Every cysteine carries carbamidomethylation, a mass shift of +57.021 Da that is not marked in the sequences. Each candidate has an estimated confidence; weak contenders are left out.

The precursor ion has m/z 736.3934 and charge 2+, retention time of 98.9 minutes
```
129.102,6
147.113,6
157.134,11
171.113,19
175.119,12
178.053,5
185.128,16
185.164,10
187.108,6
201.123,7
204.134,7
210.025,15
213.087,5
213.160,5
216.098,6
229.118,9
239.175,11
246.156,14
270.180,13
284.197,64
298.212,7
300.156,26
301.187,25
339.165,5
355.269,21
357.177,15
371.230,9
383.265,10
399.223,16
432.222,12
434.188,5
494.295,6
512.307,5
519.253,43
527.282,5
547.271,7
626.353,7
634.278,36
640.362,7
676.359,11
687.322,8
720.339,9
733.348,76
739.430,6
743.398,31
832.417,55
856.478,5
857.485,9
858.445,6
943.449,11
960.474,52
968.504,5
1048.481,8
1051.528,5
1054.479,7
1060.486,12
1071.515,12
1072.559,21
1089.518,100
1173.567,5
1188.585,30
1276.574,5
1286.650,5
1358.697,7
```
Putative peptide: IGLVEQVVDSGEAR, almost certain, 99%
Mods: none
Chemical formula: C62H106N18O23
Precursor mass error: +3.0 ppm
Species: Pseudomonas aeruginosa
Residues whose order the peaks leave open: G11-E12
Annotation: 171.11 [b(2)] | 175.12 [y(1)] | 185.16 [internal LV-CO] | 201.12 [internal VE-CO] | 213.16 [internal LV] | 229.12 [internal VE] | 246.16 [y(2)] | 270.18 [internal GLV] | 284.20 [b(3)] | 339.17 [internal VEQ-H2O] | 355.27 [a(4)] | 357.18 [internal VEQ] | 383.27 [b(4)] | 399.22 [internal GLVE] | 432.22 [y(4)] | 494.30 [b(5)-H2O] | 512.31 [b(5)] | 519.25 [y(5)] | 634.28 [y(6)] | 640.36 [b(6)] | 733.35 [y(7)] | 739.43 [b(7)] | 832.42 [y(8)] | 943.45 [y(9)-NH3] | 960.47 [y(9)] | 1071.52 [y(10)-H2O] | 1089.52 [y(10)] | 1188.59 [y(11)] | 1358.70 [y(13)]

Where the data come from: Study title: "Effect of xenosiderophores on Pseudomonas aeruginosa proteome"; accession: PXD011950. The sample was sourced from Pseudomonas aeruginosa PAO1. The study asks how Pseudomonas aeruginosa changes its proteome when it senses siderophores made by other microbes (xenosiderophores). PAO1 was grown under iron starvation with or without different xenosiderophores, and cell lysates were analysed by shotgun proteomics in biological triplicates. Sample details: strain: PAO1; material: cell lysate; medium: iron-starvation medium. The digesting enzyme was trypsin. Source instrument: Q Exactive.